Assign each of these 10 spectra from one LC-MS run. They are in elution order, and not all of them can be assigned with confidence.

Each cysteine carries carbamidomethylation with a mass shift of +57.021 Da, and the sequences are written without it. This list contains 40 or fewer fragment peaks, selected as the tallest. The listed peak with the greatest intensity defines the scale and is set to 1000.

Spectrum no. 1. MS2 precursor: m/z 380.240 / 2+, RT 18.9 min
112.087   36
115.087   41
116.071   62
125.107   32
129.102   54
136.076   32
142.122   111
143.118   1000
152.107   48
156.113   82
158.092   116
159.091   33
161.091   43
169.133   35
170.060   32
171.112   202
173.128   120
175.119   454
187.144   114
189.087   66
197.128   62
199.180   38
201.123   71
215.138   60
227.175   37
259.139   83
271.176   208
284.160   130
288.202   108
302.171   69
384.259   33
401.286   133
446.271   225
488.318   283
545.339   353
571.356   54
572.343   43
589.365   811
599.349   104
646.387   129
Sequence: LTVGLTR
Certainty: 85%
Next best: anything else 15%
Formula: C33H62N10O10; Cleavages seen: 4 of 6
Matched peaks: 175.119 y1, 545.339 y5, 446.271 y4, 646.387 y6, 158.092 y1-NH3, 187.144 a2, 259.139 y2-NH3, 197.128 b2-H2O, 215.138 b2, 112.087 imm R-NH3

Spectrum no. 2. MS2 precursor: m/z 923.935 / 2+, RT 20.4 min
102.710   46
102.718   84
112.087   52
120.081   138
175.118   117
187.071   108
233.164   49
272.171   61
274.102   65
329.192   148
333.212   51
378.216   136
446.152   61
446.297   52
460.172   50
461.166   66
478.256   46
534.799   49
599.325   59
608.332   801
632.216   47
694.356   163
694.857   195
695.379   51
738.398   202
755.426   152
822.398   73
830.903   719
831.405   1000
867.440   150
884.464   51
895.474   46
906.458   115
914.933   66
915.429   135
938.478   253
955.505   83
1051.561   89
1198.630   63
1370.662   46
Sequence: ADSGEGDFLAEGGGVRGPR
Certainty: 99%
Formula: C76H119N25O29; Cleavages seen: 11 of 18; Protein: Fibrinogen alpha chain (FGA, P02671); Cleavage: one end was not made by the enzyme
Matched peaks: 831.405 y17(2+) M+1, 608.332 y12(2+), 830.903 y17(2+), 938.478 y10-NH3, 738.398 y8-NH3, 694.857 y14(2+) M+1, 694.356 y14(2+), 755.426 y8, 867.440 y9-NH3, 329.192 y3, 120.081 imm F, 915.429 prec-NH3(2+), 175.118 y1, 187.071 b2, 1051.561 y11-NH3, 955.505 y10, 822.398 y17-NH3(2+), 914.933 prec-H2O(2+), 274.102 b3, 1198.630 y12-NH3, 272.171 y2, 599.325 y12-H2O(2+), 112.087 imm R-NH3, 884.464 y9, 534.799 y11(2+), 632.216 b7, 478.256 y10(2+)

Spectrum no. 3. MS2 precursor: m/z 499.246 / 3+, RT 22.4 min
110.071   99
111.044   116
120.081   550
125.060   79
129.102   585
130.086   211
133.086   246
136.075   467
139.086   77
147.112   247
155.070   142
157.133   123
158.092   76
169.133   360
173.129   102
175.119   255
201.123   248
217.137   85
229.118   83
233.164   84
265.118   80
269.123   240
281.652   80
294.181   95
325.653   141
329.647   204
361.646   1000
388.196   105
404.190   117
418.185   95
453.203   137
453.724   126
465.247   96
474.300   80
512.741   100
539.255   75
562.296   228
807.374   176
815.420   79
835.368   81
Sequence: M[Oxidation]KPVPDLVPGNFK + a calcium ion in place of two protons (+37.947 Da) (site open)
Certainty: 80%
Next best: MKP[Oxidation]VPDLVPGNFK + a calcium ion in place of two protons (+37.947 Da) (site open) 10%
Protein: Fibrinogen alpha chain (FGA, P02671)
Matched peaks (first sequence): 361.646 b6(2+), 129.102 y1-H2O, 120.081 imm F, 147.112 y1, 269.123 internal PGN, 562.296 y5, 130.086 y1-NH3, 807.374 a7, 512.741 y9(2+), 465.247 y4, 294.181 y2, 418.185 b7(2+), 835.368 b7, 281.652 y5(2+)

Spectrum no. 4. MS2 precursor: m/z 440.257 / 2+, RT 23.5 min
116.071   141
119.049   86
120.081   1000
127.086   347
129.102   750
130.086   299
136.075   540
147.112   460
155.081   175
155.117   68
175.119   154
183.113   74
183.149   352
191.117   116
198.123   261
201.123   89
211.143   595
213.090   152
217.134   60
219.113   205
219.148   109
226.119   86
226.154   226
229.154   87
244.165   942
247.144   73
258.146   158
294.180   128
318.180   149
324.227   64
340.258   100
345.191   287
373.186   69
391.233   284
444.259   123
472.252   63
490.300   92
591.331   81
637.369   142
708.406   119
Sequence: [Carbamyl]-KAFVFPK
Certainty: 90%
Formula: C44H66N10O9; Cleavages seen: 6 of 6; Protein: C-reactive protein (CRP, P02741)
Matched peaks: 120.081 imm F, 244.165 y2, 129.102 y1-H2O, 147.112 y1, 130.086 y1-NH3, 391.233 y3, 226.154 y2-H2O, 318.180 internal AFV, 637.369 y5, 708.406 y6, 490.300 y4, 226.119 b2-NH3, 373.186 b3-NH3, 472.252 b4-NH3

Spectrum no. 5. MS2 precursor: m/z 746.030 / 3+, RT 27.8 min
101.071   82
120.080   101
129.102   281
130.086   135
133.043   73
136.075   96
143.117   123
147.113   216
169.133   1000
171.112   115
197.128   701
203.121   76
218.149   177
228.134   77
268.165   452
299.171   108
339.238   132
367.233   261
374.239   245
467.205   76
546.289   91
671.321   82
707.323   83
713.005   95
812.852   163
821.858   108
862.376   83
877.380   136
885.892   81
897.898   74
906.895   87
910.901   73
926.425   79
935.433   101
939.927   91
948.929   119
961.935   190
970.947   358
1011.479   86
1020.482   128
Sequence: VPVAVQGEDTVQSLTQGDGVAK with a calcium ion in place of two protons (+37.947 Da); the site is not settled
Certainty: 40%
Next best: anything else 60%
Matched peaks: 169.133 a2, 197.128 b2, 268.165 internal PVA, 970.947 y19(2+), 129.102 y1-H2O, 367.233 b4, 374.239 y4, 147.113 y1, 961.935 y19-H2O(2+), 218.149 y2, 812.852 y16-H2O(2+), 877.380 y17-NH3(2+), 130.086 y1-NH3, 339.238 a4, 1020.482 y20(2+), 143.117 internal VA-CO, 171.112 internal VA, 821.858 y16(2+), 299.171 internal AVQ, 935.433 y18(2+), 713.005 y21(3+), 546.289 y6, 1011.479 y20-H2O(2+), 101.071 imm Q, 885.892 y17(2+), 926.425 y18-H2O(2+), 228.134 internal VQ

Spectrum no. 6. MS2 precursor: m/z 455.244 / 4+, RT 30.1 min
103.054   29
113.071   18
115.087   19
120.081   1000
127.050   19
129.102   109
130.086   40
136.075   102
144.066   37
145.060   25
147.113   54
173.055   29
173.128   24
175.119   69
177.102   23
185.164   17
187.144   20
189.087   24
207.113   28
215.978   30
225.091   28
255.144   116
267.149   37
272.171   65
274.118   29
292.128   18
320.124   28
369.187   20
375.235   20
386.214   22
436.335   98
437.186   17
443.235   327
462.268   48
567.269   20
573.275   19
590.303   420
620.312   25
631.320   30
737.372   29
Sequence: no reliable match

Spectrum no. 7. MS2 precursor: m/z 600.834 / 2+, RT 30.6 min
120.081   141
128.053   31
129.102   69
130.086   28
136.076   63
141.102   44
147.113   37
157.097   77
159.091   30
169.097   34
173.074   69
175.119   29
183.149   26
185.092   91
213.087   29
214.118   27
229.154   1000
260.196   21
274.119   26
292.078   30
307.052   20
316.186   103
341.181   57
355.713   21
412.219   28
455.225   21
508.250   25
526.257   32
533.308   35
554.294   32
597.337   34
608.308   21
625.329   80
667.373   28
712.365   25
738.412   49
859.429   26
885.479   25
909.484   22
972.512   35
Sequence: APDKNVIFSPL
Certainty: 99%
Formula: C56H89N13O16; Cleavages seen: 7 of 10; Protein: Alpha-1-antichymotrypsin (SERPINA3, P01011); Cleavage: one end was not made by the enzyme
Matched peaks: 229.154 y2, 120.081 imm F, 316.186 y3, 185.092 internal SP, 625.329 b6, 157.097 internal SP-CO, 341.181 internal PDK, 738.412 b7, 141.102 a2, 972.512 b9, 169.097 b2, 597.337 a6, 554.294 internal PDKNV, 526.257 b5, 213.087 internal PD, 412.219 b4, 667.373 internal PDKNVI, 214.118 internal NV, 508.250 b5-H2O, 885.479 b8, 455.225 internal PDKN, 608.308 b6-NH3

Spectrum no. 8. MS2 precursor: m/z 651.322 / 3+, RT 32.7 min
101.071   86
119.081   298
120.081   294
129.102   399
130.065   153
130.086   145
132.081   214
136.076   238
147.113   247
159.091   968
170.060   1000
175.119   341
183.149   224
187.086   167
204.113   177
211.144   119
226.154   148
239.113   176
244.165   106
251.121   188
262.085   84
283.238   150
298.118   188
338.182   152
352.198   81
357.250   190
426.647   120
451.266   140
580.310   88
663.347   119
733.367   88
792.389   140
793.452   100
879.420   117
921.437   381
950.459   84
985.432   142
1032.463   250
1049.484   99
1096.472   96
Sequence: TCPKPDDLPFSTVVPLK with a potassium ion in place of a proton (+37.956 Da) (unlocalised)
Certainty: 40%
Next best: anything else 60%
Matched peaks: 129.102 y1-H2O, 120.081 imm F, 147.113 y1, 357.250 y3, 130.086 y1-NH3, 426.647 b7(2+), 733.367 y13(2+), 262.085 b2

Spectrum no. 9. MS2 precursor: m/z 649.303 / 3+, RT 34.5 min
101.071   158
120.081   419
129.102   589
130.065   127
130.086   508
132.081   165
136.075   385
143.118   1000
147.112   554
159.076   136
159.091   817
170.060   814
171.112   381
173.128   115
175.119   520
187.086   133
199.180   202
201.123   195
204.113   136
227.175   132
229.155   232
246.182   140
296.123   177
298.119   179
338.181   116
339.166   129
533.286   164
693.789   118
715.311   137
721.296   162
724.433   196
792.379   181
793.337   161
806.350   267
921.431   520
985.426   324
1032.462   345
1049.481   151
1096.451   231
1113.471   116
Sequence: AVLDVFEEGTEASAATAVK + a calcium ion in place of two protons (+37.947 Da) (site open)
Certainty: 40%
Next best: anything else 60%
Matched peaks: 143.118 a2, 129.102 y1-H2O, 147.112 y1, 130.086 y1-NH3, 120.081 imm F, 171.112 b2, 229.155 y2-NH3, 201.123 y4-NH3(2+), 246.182 y2

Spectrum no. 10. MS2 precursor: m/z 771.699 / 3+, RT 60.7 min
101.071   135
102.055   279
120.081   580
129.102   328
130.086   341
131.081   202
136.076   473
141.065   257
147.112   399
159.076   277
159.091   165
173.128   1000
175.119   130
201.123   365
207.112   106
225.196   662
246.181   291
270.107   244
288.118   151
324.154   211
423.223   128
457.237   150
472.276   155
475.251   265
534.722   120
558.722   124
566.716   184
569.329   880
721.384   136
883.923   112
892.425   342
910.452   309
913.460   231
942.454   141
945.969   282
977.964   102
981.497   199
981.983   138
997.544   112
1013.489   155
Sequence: GTEAAGAM[Oxidation]FLEAIPMSIPPEVK with a calcium ion in place of two protons (+37.947 Da); the site is not settled
Certainty: 35%
Next best: anything else 65%
Matched peaks: 569.329 y5, 120.081 imm F, 147.112 y1, 130.086 y1-NH3, 129.102 y1-H2O, 910.452 y17-CH4SO(2+), 246.181 y2, 945.969 y18-CH4SO(2+), 102.055 imm E, 159.076 b2, 141.065 b2-H2O, 270.107 b3-H2O, 324.154 internal PPE, 131.081 a2, 472.276 y4, 1013.489 y19(2+), 288.118 b3, 942.454 y17(2+), 423.223 internal PPEV, 997.544 y9, 977.964 y18(2+)

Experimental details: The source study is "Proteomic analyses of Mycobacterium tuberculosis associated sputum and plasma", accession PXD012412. The study covers Mycobacterium tuberculosis and Homo sapiens. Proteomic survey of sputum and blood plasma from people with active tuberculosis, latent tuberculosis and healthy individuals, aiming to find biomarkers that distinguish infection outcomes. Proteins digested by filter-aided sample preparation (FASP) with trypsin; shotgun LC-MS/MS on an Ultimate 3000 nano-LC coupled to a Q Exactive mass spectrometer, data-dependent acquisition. Sample details: material: blood plasma; extract: FASP tryptic digest. Digestion: trypsin. Measured on Q Exactive (HCD).